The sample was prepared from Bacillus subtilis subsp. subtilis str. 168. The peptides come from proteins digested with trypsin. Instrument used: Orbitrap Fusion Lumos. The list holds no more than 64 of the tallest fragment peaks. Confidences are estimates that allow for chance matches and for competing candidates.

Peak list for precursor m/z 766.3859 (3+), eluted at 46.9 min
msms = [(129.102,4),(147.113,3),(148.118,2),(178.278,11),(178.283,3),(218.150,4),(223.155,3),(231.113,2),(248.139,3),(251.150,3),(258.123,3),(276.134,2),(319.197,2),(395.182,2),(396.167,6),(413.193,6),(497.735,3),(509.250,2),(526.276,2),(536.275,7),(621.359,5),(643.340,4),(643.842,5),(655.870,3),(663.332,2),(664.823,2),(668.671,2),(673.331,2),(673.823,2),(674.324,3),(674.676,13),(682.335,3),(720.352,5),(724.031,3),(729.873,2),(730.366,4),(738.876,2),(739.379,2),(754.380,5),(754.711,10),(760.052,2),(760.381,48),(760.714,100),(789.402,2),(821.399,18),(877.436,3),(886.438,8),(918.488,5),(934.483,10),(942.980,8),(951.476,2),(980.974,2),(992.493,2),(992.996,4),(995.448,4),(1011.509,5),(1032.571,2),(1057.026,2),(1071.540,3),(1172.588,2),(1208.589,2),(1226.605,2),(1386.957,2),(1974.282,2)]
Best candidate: QFHIEEIDLTHLTGSEQTAK, 99%
Mods: none; Bond coverage: 13 of 19; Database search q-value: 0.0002; Protein: Surfactin synthase subunit 3 (srfAC, Q08787); Protein positions: 87-106; Organism: Bacillus subtilis
Fragment annotation:
129.102 y1-H2O
147.113 y1
218.150 y2
223.155 int(HI-CO)
248.139 a2
251.150 int(HI)
258.123 b2-H2O
276.134 b2
319.197 y3
395.182 b3-H2O
396.167 b3-NH3
413.193 b3
497.735 b8-H2O^2+
509.250 b4-NH3
526.276 b4
536.275 y10^2+
643.340 y12^2+
643.842 y12^2+ isotope
663.332 y6
673.331 b11-H2O^2+
673.823 b11-NH3^2+
674.324 b11-NH3^2+ isotope
674.676 y18^3+
682.335 b11^2+
720.352 y7
729.873 b12-H2O^2+
730.366 b12-NH3^2+
738.876 b12^2+
739.379 b12^2+ isotope
760.381 precursor-H2O^3+
760.714 precursor-NH3^3+
789.402 b13^2+
821.399 y8
877.436 y16-H2O^2+
886.438 y16^2+
934.483 y9
942.980 y17^2+
980.974 b17-H2O^2+
995.448 b8-NH3
1011.509 y18^2+
1071.540 y10
1172.588 y11
1208.589 b10-H2O
1226.605 b10